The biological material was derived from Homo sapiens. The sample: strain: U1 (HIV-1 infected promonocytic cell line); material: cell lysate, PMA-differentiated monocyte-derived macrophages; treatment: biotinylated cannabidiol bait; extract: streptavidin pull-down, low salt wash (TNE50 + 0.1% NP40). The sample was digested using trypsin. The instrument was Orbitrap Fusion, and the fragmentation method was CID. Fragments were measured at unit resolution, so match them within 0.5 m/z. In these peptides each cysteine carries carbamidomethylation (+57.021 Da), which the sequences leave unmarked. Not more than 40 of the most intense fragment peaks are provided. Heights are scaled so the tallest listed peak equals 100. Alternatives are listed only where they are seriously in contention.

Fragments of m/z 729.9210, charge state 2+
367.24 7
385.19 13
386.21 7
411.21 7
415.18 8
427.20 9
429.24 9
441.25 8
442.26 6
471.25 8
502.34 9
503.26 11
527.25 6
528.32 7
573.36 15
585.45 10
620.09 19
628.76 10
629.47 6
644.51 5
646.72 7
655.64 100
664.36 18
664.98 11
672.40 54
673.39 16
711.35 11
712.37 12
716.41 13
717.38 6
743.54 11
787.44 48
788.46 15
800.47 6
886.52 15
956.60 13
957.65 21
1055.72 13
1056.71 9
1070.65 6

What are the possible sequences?
- FGLALAVAGGVVNSAL (almost certain, 99%)

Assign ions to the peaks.
b7 = 672.40, y9 = 787.44, y11 = 957.65, b7 M+1 = 673.39, y10 = 886.52, b6 = 573.36, y9 M+1 = 788.46, b12 = 1055.72, b11 = 956.60, y8 = 716.41, b8 = 743.54, y5 = 503.26, b12 M+1 = 1056.71, b5 = 502.34, y12 = 1070.65, y8 M+1 = 717.38, b9 = 800.47, a7 = 644.51